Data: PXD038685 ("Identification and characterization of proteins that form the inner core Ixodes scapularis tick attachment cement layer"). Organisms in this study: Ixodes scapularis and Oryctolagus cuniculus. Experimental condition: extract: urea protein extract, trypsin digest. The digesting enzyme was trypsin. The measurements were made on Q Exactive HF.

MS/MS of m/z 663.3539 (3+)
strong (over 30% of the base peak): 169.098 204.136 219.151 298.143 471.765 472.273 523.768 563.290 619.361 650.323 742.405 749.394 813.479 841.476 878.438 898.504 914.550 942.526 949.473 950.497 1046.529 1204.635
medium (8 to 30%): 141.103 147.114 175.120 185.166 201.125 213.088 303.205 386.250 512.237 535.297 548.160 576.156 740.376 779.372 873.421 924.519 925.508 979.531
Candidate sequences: {"RPFLNGGVTPAEVDTMVGK": 0.99}
Modified residues: none; Chemical formula: C87H142N24O27S; Theoretical neutral mass: 1987.0197 Da; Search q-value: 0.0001; Order not fixed by the main ion series: R1-G7, T15-M16
Assigned peaks:
m/z 147.11: y(1)
m/z 204.14: y(2)
m/z 303.21: y(3)
m/z 535.30: y(5)
m/z 650.32: y(6)
m/z 749.39: y(7)
m/z 878.44: y(8)
m/z 949.47: y(9)
m/z 1046.53: y(10)
m/z 523.77: y(10) 2+
m/z 742.41: b(7)
m/z 841.48: b(8)
m/z 942.53: b(9)
m/z 471.77: b(9) 2+
m/z 924.52: b(9)-H2O
m/z 813.48: a(8)
m/z 141.10: internal-PA-CO
m/z 169.10: internal-PA
m/z 201.13: internal-VT
m/z 298.14: internal-PAE
m/z 512.24: internal-PAEVD